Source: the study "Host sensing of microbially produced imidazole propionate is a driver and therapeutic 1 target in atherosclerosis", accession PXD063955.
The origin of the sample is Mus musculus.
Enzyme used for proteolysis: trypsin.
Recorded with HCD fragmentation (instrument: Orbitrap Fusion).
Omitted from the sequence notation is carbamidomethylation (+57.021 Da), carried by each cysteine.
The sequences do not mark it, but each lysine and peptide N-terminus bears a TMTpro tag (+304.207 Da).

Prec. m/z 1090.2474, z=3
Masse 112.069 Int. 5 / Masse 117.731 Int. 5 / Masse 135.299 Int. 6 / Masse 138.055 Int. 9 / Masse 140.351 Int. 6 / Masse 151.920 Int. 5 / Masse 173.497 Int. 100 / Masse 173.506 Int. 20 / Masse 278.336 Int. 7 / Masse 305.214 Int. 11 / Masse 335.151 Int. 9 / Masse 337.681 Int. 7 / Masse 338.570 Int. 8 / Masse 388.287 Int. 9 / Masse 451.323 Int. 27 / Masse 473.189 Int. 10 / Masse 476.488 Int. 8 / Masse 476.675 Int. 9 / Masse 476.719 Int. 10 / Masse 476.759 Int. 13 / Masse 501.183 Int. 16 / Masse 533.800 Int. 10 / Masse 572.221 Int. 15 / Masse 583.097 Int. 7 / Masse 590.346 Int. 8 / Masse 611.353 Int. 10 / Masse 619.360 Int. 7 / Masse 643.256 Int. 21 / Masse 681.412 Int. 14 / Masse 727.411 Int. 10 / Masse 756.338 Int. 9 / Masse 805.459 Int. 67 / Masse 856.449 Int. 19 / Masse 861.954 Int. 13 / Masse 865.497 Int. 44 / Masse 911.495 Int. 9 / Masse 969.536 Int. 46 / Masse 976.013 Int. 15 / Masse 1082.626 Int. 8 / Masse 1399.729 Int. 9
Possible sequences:
- LDGHELPPPISFDVEAPTMLPPCK	fairly high
PTMs: only the fixed ones
Chemical formula: C136[13C]14H236N30[15N]4O42S2
Precursor error: +1.1 ppm
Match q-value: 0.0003
Protein match: Nuclear RNA export factor 1 (Nxf1, Q99JX7)
Precursor neutral mass: 3267.720 Da
Order taken from the database: L1-G3, P8-D13, A16-L20
Interpreted peaks: intact tag (305.214); y1 (451.323); b7++ (533.800); b3 (590.346); y2 (611.353); b4 (727.411); y4 (805.459); b5 (856.449); b13++ (861.954); b14++ (911.495); b6 (969.536); b15++ (976.013)